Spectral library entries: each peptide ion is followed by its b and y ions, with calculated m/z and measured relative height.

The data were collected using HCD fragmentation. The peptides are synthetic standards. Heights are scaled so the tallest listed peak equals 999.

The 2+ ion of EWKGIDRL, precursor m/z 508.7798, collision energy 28
573.336, 999 <y5>
701.430, 410 <y6>
351.219, 270 <y6^2>
443.233, 220 <b7^2>
444.259, 180 <y7^2>
288.203, 110 <y2>
403.230, 110 <y3>
516.314, 90 <y4>
316.129, 50 <b2>
132.102, 30 <y1>
501.246, 20 <b4>
885.458, 10 <b7>
887.510, 10 <y7>

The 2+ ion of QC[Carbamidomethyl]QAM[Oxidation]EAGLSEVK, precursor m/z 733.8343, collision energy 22
462.256, 999 <y4>
632.361, 999 <y6>
703.398, 856 <y7>
832.441, 856 <y8>
979.477, 714 <y9>
1050.514, 714 <y10>
289.096, 571 <b2>
147.113, 428 <y1>
246.181, 428 <y2>
1178.572, 428 <y11>
375.224, 285 <y3>
589.790, 285 <y11^2>
669.805, 285 <y12^2>
417.155, 143 <b3>

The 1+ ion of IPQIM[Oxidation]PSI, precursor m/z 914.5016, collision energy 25
599.322, 999 <b5>
801.417, 260 <y7>
463.222, 210 <y4>
339.203, 190 <b3>
452.287, 180 <b4>
316.187, 150 <y3>
783.407, 80 <b7>
576.306, 50 <y5>
704.365, 40 <y6>
211.144, 20 <b2>
696.375, 20 <b6>

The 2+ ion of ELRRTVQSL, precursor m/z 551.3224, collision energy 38
486.801, 999 <y8^2>
485.775, 419 <b8^2>
219.134, 408 <y2>
430.259, 376 <y7^2>
132.102, 269 <y1>
442.259, 150 <b7^2>
378.230, 107 <b6^2>
703.410, 86 <y6>
328.696, 54 <b5^2>
399.235, 54 <b3>
243.134, 32 <b2>
278.172, 32 <b4^2>

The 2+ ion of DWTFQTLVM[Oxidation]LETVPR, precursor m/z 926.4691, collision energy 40
272.172, 999 <y2>
302.114, 759 <b2>
472.288, 480 <y4>
403.161, 350 <b3>
714.414, 290 <y6>
175.119, 280 <y1>
371.240, 260 <y3>
601.330, 250 <y5>
861.450, 200 <y7>
960.518, 180 <y8>
1174.650, 140 <y10>
1073.602, 110 <y9>
1302.709, 60 <y11>
1449.777, 30 <y12>
550.230, 20 <b4>
1550.825, 10 <y13>

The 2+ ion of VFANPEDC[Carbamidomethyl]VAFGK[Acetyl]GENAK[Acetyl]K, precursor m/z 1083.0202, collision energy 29
915.489, 999 <y8>
1133.595, 989 <y10>
688.362, 879 <y6>
247.144, 779 <b2>
1062.558, 749 <y9>
867.412, 609 <y15^2>
318.181, 380 <b3>
317.218, 350 <y2>
1733.816, 320 <y15>
502.298, 310 <y4>
1232.663, 290 <y11>
1392.694, 240 <y12>
432.224, 210 <b4>
858.468, 200 <y7>
147.113, 180 <y1>
1507.721, 180 <y13>
388.255, 170 <y3>
631.341, 60 <y5>
1032.446, 60 <b9>

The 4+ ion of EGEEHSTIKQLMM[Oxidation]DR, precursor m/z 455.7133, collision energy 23
437.181, 999 <y3>
564.268, 300 <y14^3>
502.246, 200 <y12^3>
469.233, 190 <y7^2>
290.146, 180 <y2>
568.222, 180 <y4>
459.232, 160 <y11^3>
525.775, 140 <y8^2>
545.261, 130 <y13^3>
619.815, 110 <y10^2>
175.119, 70 <y1>
576.299, 70 <y9^2>
284.615, 60 <y4^2>
681.306, 50 <y5>
187.071, 40 <b2>
219.094, 40 <y3^2>
809.364, 40 <y6>
341.157, 20 <y5^2>
418.210, 20 <b11^3>
350.853, 10 <y8^3>
883.379, 10 <b8>

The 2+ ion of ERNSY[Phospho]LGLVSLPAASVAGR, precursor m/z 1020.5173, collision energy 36
728.405, 999 <y8>
928.521, 589 <y10>
1197.695, 400 <y13>
1027.589, 330 <y11>
175.119, 230 <y1>
841.489, 230 <y9>
955.996, 230 <y18^2>
286.151, 210 <b2>
303.178, 210 <y3>
1310.779, 200 <y14>
489.278, 140 <y5>
560.315, 120 <y6>
1140.674, 110 <y12>
232.140, 100 <y2>
400.194, 100 <b3>
1112.514, 100 <b9>
1312.630, 100 <b11>
1640.841, 80 <y16>
402.246, 70 <y4>
1013.445, 70 <b8>
900.361, 30 <b7>
1754.884, 30 <y17>
487.226, 20 <b4>
631.352, 20 <y7>
843.340, 20 <b6>
1199.546, 20 <b10>

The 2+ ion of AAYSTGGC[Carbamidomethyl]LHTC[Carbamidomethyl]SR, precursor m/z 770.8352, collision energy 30
1047.446, 999 <y9>
699.798, 879 <y12^2>
618.266, 759 <y11^2>
660.288, 599 <y5>
1235.526, 589 <y11>
1148.494, 579 <y10>
523.229, 539 <y4>
574.750, 450 <y10^2>
990.424, 440 <y8>
524.227, 300 <y9^2>
306.145, 260 <b3>
773.372, 260 <y6>
422.182, 240 <y3>
735.317, 210 <y13^2>
933.403, 170 <y7>
1018.441, 150 <b10>
143.081, 110 <b2>
262.151, 110 <y2>
393.177, 110 <b4>
175.119, 100 <y1>
1398.589, 100 <y12>
495.716, 90 <y8^2>
1119.489, 70 <b11>
467.205, 30 <y7^2>
768.298, 30 <b8>
881.382, 20 <b9>

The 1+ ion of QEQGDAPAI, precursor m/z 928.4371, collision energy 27
300.192, 999 <y3>
629.253, 659 <b6>
371.229, 270 <y4>
386.167, 220 <b3>
558.215, 180 <b5>

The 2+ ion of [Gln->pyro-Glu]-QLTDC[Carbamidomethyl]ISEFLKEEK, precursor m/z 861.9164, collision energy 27
1009.520, 999 <y8>
641.821, 599 <y10^2>
533.293, 360 <y4>
601.229, 360 <b5>
441.198, 320 <b4>
276.155, 290 <y2>
749.858, 290 <y12^2>
1122.604, 270 <y9>
405.198, 260 <y3>
793.445, 260 <y6>
714.313, 220 <b6>
699.334, 210 <y11^2>
147.113, 190 <y1>
646.377, 180 <y5>
922.488, 180 <y7>
326.171, 140 <b3>
1447.677, 130 <b12>
1282.635, 100 <y10>
801.345, 80 <b7>
1077.456, 70 <b9>
1576.720, 70 <b13>
1397.662, 50 <y11>
225.123, 40 <b2>
930.387, 40 <b8>
561.806, 20 <y9^2>
1190.540, 20 <b10>

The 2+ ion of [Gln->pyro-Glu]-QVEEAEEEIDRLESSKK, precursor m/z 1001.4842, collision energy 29
449.272, 999 <y4>
469.193, 999 <b4>
540.230, 849 <b5>
847.500, 839 <y7>
1553.697, 749 <b13>
767.391, 689 <y13^2>
147.113, 669 <y1>
340.150, 579 <b3>
275.208, 500 <y2>
831.913, 490 <y14^2>
669.273, 470 <b6>
667.352, 400 <y11^2>
1855.856, 370 <b16>
362.240, 360 <y3>
1075.611, 330 <y9>
1640.729, 330 <b14>
1204.653, 320 <y10>
1727.761, 320 <b15>
962.527, 300 <y8>
1333.696, 300 <y11>
896.434, 240 <y15^2>
578.314, 220 <y5>
1311.570, 220 <b11>
1462.738, 210 <y12>
211.108, 190 <b2>
798.315, 180 <b7>
602.830, 170 <y10^2>
1424.654, 170 <b12>
927.358, 150 <b8>
731.873, 140 <y12^2>
1533.776, 140 <y13>
691.398, 130 <y6>
928.431, 130 <b16^2>
1040.442, 80 <b9>
538.309, 60 <y9^2>

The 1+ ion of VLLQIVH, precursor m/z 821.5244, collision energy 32
454.302, 999 <b4>
156.077, 639 <y1>
255.145, 599 <y2>
213.160, 559 <b2>
567.386, 509 <b5>
326.244, 410 <b3>
368.229, 290 <y3>
609.372, 140 <y5>
496.288, 130 <y4>
666.455, 120 <b6>